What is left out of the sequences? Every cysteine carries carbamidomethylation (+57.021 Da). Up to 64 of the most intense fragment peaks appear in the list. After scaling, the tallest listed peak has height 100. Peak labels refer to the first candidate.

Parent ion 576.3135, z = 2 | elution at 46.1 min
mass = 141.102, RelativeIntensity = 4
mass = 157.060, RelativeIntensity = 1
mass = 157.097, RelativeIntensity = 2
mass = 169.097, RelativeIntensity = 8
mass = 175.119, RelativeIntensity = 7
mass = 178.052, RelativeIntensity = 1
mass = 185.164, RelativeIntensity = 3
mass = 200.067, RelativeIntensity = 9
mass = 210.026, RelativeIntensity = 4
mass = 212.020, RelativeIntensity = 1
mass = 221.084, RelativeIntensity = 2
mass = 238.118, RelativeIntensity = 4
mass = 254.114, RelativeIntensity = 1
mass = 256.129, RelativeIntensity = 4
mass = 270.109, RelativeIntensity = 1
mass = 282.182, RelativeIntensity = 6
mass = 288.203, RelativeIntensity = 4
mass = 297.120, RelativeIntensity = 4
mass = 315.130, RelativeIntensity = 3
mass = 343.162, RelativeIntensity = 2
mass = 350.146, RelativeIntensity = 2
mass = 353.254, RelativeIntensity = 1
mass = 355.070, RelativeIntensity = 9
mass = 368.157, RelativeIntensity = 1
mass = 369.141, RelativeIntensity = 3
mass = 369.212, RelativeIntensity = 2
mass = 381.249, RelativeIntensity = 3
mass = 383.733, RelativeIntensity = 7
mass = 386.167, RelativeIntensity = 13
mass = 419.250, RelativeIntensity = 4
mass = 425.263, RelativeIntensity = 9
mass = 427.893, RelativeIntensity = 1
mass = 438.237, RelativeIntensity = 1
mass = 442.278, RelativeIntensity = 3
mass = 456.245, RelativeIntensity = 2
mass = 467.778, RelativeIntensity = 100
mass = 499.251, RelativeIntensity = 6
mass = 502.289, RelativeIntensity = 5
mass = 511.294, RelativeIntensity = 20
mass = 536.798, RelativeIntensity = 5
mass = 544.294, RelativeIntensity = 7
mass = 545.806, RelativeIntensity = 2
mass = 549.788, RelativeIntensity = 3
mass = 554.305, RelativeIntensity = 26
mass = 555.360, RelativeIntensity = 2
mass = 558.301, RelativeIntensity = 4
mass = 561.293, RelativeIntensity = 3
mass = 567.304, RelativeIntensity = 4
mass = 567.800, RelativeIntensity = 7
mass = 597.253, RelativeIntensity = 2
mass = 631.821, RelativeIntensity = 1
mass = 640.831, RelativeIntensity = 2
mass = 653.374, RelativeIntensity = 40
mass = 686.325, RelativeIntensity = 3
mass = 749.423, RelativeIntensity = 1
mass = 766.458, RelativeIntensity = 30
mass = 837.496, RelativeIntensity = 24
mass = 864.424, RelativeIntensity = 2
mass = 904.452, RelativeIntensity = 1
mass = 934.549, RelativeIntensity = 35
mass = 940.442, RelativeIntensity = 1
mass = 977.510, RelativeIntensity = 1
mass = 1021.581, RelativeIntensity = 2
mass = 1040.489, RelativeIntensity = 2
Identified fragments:
175.119,y1
288.203,y2
425.263,y3
554.305,y4
653.374,y5
766.458,y6
383.733,y6(2+)
837.496,y7
419.250,y7(2+)
934.549,y8
467.778,y8(2+)
1021.581,y9
511.294,y9(2+)
315.130,b3
386.167,b4
499.251,b5
864.424,b8
977.510,b9
502.289,y9-H2O(2+)
200.067,b2-H2O
297.120,b3-H2O
368.157,b4-H2O
567.304,parent-H2O(2+)
567.800,parent-NH3(2+)
141.102,PA-CO internal
169.097,PA internal
238.118,SPA-H2O internal
256.129,SPA internal
282.182,PAL internal
369.212,SPAL internal
381.249,PALV internal
Candidate: (+43.01)-SSPALVEHIR
Estimated probability: 85%
Lower-ranked matches: anything else, probability 15%
Molecular formula: C49H82N16O16; Calculated mass: 1150.6095 Da; Matched intensity: 83%; Bond coverage: 9 of 9; Protein match: Ribosome-recycling factor (frr, Q3ZZC4); Protein's organism: Dehalococcoides mccartyi; Order not fixed by the main ion series: none

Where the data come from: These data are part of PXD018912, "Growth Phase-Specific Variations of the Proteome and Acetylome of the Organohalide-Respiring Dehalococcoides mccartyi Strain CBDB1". Sample from Dehalococcoides mccartyi CBDB1. Experimental condition: strain: CBDB1; material: cells; medium: carbonate-buffered synthetic medium with acetate, hydrogen and 1,2,3-trichlorobenzene. Protease used: trypsin.